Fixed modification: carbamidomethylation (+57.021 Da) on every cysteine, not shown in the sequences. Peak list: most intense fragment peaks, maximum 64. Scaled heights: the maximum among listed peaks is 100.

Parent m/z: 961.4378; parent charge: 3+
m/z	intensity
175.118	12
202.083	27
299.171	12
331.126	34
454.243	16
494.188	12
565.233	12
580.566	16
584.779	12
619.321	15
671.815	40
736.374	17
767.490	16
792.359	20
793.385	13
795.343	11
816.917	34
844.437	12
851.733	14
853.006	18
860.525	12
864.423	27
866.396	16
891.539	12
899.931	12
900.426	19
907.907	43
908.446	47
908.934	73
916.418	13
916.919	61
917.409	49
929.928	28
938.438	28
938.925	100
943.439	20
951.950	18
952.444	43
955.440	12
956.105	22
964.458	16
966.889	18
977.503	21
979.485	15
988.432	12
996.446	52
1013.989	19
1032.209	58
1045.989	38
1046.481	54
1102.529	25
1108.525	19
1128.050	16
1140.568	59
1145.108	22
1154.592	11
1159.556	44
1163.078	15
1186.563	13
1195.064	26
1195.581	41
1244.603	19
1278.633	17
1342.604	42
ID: SNEYANLVGGDKYEPHEENPM[Oxidation]LGFR
Match confidence: firm, 99%
Formula: C125H184N34O43S; Theoretical neutral mass: 2881.2977 Da; Mass error: -2.1 ppm; Backbone bonds with an ion: 12 of 24; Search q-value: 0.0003
Explained peaks: y_1 (175.12) | b_2 (202.08) | internal ANL (299.17) | b_3 (331.13) | b_4 (494.19) | b_5 (565.23) | y_11^2 (671.82) | y_6 (736.37) | b_7 (792.36) | b_17-18^2 (943.44) | b_17^2 (952.44) | p-18^3 (955.44) | y_17-64^2 (964.46) | y_8 (979.49) | b_10-17 (988.43) | y_17^2 (996.45) | y_18-64^2 (1013.99) | y_18^2 (1045.99) | y_18^2+i (1046.48) | y_19^2 (1102.53) | y_9 (1108.53) | y_20^2 (1159.56) | y_21-17^2 (1186.56) | y_21^2 (1195.06) | y_11-64 (1278.63) | y_11 (1342.60)

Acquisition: The proteins were cleaved with trypsin. Note that the data were acquired on LTQ Orbitrap Elite with HCD fragmentation.